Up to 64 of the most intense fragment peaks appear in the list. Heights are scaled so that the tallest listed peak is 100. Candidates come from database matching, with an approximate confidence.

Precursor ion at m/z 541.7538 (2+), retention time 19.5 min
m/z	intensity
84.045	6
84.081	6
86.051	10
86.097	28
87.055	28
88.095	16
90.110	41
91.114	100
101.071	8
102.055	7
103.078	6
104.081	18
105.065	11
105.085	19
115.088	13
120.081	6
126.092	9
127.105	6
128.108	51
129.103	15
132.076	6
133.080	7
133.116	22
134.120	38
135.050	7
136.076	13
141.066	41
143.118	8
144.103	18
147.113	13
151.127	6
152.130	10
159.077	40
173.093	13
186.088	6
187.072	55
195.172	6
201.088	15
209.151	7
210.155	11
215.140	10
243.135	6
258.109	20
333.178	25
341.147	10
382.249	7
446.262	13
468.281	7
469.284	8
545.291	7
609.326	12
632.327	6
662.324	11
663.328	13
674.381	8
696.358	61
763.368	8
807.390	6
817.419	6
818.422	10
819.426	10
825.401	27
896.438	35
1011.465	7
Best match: ADAESYLGEK
Estimated probability: 0.99
Modifications: none | Formula: C46H71N11O19 | Monoisotopic mass: 1081.4928 Da | Precursor mass error: +0.3 ppm | Cleavages seen: 8 of 9 | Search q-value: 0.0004 | Order taken from the database: G8-E9
Peak labels:
- y1, 147.113
- y3, 333.178
- y4, 446.262
- y5, 609.326
- y6, 696.358
- y7, 825.401
- y8, 896.438
- y9, 1011.465
- b2, 187.072
- b3, 258.109
- y1-H2O, 129.103
- y7-H2O, 807.390
- a2, 159.077
- immonium E-H2O, 84.045
- immonium K-NH3, 84.081
- immonium L/I, 86.097
- immonium E, 102.055
- immonium Y, 136.076

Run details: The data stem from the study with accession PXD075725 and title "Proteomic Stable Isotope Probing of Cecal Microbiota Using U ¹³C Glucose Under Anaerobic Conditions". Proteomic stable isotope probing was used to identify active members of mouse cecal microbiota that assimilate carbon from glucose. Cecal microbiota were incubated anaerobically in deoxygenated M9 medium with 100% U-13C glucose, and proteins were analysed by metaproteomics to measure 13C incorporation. For digestion, trypsin was used. MS/MS on Orbitrap Fusion Lumos, fragmentation by HCD.